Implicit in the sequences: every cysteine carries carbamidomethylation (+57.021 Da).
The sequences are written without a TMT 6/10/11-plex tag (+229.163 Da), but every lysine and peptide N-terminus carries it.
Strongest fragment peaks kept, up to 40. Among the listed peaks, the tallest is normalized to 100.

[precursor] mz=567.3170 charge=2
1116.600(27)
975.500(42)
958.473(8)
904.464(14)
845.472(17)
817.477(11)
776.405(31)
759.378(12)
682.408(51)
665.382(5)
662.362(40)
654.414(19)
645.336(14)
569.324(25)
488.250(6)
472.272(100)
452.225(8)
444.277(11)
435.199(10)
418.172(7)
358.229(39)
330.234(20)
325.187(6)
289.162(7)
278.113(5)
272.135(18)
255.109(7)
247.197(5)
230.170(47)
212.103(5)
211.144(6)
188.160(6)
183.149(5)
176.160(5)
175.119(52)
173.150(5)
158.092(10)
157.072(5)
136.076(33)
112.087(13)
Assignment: QNPLYNR, probability 99%
Elemental formula: C47[13C]4H81N14[15N]O14; Precursor error: +0.2 ppm; Share of listed intensity explained: 83%; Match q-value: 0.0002
Fragment matches: 472.272 b2, 175.119 y1, 682.408 b4, 230.170 tag ion, 662.362 y5, 358.229 b1, 136.076 imm(Y), 776.405 y6, 569.324 b3, 330.234 a1, 654.414 a4, 272.135 y2-NH3, 845.472 b5, 645.336 y5-NH3, 112.087 imm(R-NH3), 759.378 y6-NH3, 444.277 a2, 817.477 a5, 435.199 y3-NH3, 158.092 y1-NH3, 452.225 y3, 289.162 y2, 325.187 internal-NPL, 211.144 internal-PL, 488.250 internal-NPLY, 212.103 internal-NP, 183.149 internal-PL-CO, 278.113 internal-YN, 665.382 b4-NH3

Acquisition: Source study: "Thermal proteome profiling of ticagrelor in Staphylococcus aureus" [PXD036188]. The sample was obtained from Staphylococcus aureus. Experimental condition: tmt mix: ticagrelor doses and temperatures (2D thermal proteome profiling). Proteolysis was carried out with trypsin. The instrument in this experiment was Q Exactive.